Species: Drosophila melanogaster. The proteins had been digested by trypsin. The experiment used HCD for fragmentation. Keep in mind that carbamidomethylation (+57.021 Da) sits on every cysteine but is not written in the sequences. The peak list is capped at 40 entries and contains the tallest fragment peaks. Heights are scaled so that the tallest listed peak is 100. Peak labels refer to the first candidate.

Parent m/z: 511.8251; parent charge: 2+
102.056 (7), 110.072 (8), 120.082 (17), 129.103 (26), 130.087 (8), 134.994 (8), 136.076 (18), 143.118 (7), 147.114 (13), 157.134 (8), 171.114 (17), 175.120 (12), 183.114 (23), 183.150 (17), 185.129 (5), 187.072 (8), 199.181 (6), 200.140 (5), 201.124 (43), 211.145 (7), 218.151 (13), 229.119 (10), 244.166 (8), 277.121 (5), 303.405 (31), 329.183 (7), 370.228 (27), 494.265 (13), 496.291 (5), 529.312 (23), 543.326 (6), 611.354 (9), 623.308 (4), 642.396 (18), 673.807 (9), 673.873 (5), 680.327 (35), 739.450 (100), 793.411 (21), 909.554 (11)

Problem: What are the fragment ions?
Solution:
147.11 → y1
244.17 → y2
529.31 → y4
642.40 → y5
739.45 → y6
370.23 → y6 2+
909.55 → y8
171.11 → b2
129.10 → y1-H2O
130.09 → y1-NH3
143.12 → a2
496.29 → int. PIER
102.06 → immonium E

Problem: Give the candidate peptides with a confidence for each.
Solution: LGLPIERPK - 0.99